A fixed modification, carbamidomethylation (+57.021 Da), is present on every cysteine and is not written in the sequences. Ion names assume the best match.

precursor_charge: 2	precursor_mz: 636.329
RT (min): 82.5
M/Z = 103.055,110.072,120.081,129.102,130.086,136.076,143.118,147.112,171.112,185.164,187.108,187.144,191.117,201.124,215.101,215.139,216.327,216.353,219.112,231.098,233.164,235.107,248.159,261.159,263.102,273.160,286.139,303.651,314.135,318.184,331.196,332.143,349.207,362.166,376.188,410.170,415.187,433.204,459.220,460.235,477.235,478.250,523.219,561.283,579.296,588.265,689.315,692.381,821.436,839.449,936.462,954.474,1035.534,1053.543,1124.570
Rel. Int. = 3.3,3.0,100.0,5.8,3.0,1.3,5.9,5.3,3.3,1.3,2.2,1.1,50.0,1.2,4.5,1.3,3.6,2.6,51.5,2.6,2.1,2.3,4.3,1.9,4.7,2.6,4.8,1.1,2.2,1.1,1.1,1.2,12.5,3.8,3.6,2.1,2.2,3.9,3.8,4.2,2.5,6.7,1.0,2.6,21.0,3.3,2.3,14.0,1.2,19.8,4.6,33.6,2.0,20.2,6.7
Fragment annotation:
* 120.081 = imm. F
* 219.112 = b2
* 191.117 = a2
* 954.474 = y8
* 579.296 = y5
* 1053.543 = y9
* 839.449 = y7
* 692.381 = y6
* 349.207 = y3
* 1124.570 = y10
* 478.250 = y4
* 143.118 = internal AV-CO
* 129.102 = y1-H2O
* 147.112 = y1
* 286.139 = internal AVD
* 263.102 = internal DF
* 936.462 = y8-H2O
* 215.101 = internal VD
* 248.159 = y2
* 460.235 = y4-H2O
* 433.204 = b4
* 376.188 = internal DFL
* 171.112 = internal AV
* 130.086 = y1-NH3
* 231.098 = internal TE
* 561.283 = y5-H2O
* 477.235 = internal DFLT
* 235.107 = internal DF-CO
* 314.135 = internal TET-H2O
* 187.108 = internal VD-CO
* 233.164 = internal FL-CO
* 1035.534 = y9-H2O
* 261.159 = internal FL
* 215.139 = internal LT
* 332.143 = internal TET
* 821.436 = y7-H2O
* 318.184 = b3
* 331.196 = y3-H2O
* 187.144 = internal LT-CO
ID: FAVDFLTETTK (very high)
Molecular formula: C59H90N12O19
Bond coverage: 10 of 10
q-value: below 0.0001
Protein: Glutamate synthase subunit beta (IGS65_006030, A0AAX1K0D5)
Position in protein: 268-278
Taxon: Streptococcus mutans
Neutral mass: 1270.643 Da

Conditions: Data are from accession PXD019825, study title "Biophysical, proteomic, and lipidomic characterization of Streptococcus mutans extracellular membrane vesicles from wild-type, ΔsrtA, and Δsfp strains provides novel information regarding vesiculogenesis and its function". organism=Streptococcus mutans serotype C. Recorded for this sample: material: cytoplasmic membrane; medium: Terleckyj defined medium; genotype: srtA deletion. The enzyme used for digestion was trypsin. Measurements were performed with Q Exactive HF as the instrument.